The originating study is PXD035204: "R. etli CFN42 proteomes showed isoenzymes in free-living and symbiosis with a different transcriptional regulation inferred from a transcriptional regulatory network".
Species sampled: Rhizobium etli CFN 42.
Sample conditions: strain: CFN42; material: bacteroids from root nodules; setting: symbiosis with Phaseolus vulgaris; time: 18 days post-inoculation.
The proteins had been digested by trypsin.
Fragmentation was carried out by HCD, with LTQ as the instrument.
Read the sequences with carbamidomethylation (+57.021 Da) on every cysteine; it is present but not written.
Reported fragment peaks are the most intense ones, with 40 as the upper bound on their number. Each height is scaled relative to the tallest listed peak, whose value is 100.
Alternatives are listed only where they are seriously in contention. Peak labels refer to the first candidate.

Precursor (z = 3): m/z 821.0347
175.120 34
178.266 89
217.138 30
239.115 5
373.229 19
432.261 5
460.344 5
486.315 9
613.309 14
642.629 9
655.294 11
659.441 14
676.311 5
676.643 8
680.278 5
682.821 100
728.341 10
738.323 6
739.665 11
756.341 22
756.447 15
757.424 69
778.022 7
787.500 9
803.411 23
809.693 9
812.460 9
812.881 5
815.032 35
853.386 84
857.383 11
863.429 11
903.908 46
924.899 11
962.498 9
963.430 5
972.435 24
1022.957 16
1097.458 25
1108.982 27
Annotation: y1+ +R (175.120) | y5+ (613.309) | y6+ +D (728.341) | y7+ +E (857.383) | y11++ (682.821) | y15++ (903.908) | y16++ +H (972.435) | y17++ +T (1022.957) | y19++ +GD (1108.982) | y19+++ (739.665) | b6+ (655.294) | b7+ +T (756.341) | b8+ +P (853.386) | b10+ +ED (1097.458) | b16++ (924.899) | y16-H2O++ (963.430) | b7-H2O+ (738.323) | a2+ (217.138) | prec-H2O+++ (815.032) | int TH (239.115)
Proposed sequence: MLGDTHTPEDVRHDEDETAHR (prob. 0.99)
Modified residues: none
Elemental formula: C99H153N33O39S
Mass error: +4.0 ppm
Explained intensity: 61%
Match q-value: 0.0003
Species: Rhizobium etli
Observed mass: 2460.082 Da